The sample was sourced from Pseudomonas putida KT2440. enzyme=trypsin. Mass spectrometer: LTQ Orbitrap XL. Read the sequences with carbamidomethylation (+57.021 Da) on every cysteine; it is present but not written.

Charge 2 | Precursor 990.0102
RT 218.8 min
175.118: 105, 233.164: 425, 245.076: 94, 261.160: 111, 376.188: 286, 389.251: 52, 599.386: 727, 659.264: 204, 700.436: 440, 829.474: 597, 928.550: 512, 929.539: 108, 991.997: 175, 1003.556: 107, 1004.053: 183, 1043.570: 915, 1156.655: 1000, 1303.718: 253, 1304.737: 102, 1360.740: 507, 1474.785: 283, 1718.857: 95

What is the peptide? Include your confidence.
- FLDENGFLDVETPILTR - 99%

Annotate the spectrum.
175.118: y1
233.164: a2
245.076: int(DE)
261.160: b2
376.188: b3
389.251: y3
599.386: y5
659.264: b6-NH3
700.436: y6
829.474: y7
928.550: y8
1043.570: y9
1156.655: y10
1303.718: y11
1360.740: y12
1474.785: y13
1718.857: y15

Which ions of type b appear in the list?
b2 and b3.

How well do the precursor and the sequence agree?
+0.6 ppm, based on a calculated m/z of 990.0097.

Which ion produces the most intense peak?
The signal at m/z 1156.655 is annotated y10: the last 10 residues (LDVETPILTR), charge 1+.

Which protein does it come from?
Aspartate--tRNA(Asp/Asn) ligase (aspS, Q88NJ4), residues 154 to 170.